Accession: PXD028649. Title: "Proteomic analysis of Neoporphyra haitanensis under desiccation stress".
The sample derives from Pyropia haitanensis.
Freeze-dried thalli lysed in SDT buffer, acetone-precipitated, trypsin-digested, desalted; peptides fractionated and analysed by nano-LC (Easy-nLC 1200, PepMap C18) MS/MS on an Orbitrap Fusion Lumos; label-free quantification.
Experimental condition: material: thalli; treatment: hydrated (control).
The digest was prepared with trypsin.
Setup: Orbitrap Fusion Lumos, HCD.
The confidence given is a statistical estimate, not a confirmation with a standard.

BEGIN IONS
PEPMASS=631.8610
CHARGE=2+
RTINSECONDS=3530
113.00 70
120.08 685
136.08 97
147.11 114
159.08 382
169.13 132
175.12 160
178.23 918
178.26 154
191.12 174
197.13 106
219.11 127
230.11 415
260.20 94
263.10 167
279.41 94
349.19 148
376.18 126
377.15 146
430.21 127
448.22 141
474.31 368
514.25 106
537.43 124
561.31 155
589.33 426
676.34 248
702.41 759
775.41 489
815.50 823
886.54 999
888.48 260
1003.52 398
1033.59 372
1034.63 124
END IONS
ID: TGAFALLDSIVR, confident
Modified residues: none | Theoretical neutral mass: 1261.7030 Da | Precursor mass error: +3.5 ppm | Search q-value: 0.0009
Fragment ions:
- y1, 175.12
- y4, 474.31
- y5, 589.33
- y6, 702.41
- y7, 815.50
- y8, 886.54
- y9, 1033.59
- b2, 159.08
- b3, 230.11
- b5, 448.22
- b6, 561.31
- b5-18, 430.21
- AF-28 internal, 191.12
- AF internal, 219.11
- immonium F, 120.08